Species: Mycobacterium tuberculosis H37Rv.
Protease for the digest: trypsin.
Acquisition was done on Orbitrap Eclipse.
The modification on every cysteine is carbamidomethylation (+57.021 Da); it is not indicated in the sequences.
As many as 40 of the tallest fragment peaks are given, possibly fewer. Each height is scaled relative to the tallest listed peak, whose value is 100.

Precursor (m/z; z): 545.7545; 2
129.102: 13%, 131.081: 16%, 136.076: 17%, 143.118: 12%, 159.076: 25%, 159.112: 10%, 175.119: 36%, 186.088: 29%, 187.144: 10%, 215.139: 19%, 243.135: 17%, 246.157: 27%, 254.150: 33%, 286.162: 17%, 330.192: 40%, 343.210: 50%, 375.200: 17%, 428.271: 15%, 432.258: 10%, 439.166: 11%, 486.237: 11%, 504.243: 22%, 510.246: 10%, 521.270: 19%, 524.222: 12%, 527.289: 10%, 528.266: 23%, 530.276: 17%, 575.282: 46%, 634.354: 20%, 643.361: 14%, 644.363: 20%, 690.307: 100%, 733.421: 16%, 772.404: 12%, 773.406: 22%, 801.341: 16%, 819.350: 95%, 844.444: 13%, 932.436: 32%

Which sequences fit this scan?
{"GTLEDAEEAR": "secure"}

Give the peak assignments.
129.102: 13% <unassigned>, 131.081: 16% <a2>, 136.076: 17% <unassigned>, 143.118: 12% <unassigned>, 159.076: 25% <b2>, 159.112: 10% <unassigned>, 175.119: 36% <y1>, 186.088: 29% <unassigned>, 187.144: 10% <internal TL-CO>, 215.139: 19% <internal TL>, 243.135: 17% <internal LE>, 246.157: 27% <y2>, 254.150: 33% <b3-H2O>, 286.162: 17% <unassigned>, 330.192: 40% <unassigned>, 343.210: 50% <unassigned>, 375.200: 17% <y3>, 428.271: 15% <unassigned>, 432.258: 10% <unassigned>, 439.166: 11% <unassigned>, 486.237: 11% <y4-H2O>, 504.243: 22% <y4>, 510.246: 10% <unassigned>, 521.270: 19% <unassigned>, 524.222: 12% <unassigned>, 527.289: 10% <unassigned>, 528.266: 23% <unassigned>, 530.276: 17% <unassigned>, 575.282: 46% <y5>, 634.354: 20% <unassigned>, 643.361: 14% <unassigned>, 644.363: 20% <unassigned>, 690.307: 100% <y6>, 733.421: 16% <unassigned>, 772.404: 12% <unassigned>, 773.406: 22% <unassigned>, 801.341: 16% <y7-H2O>, 819.350: 95% <y7>, 844.444: 13% <unassigned>, 932.436: 32% <y8>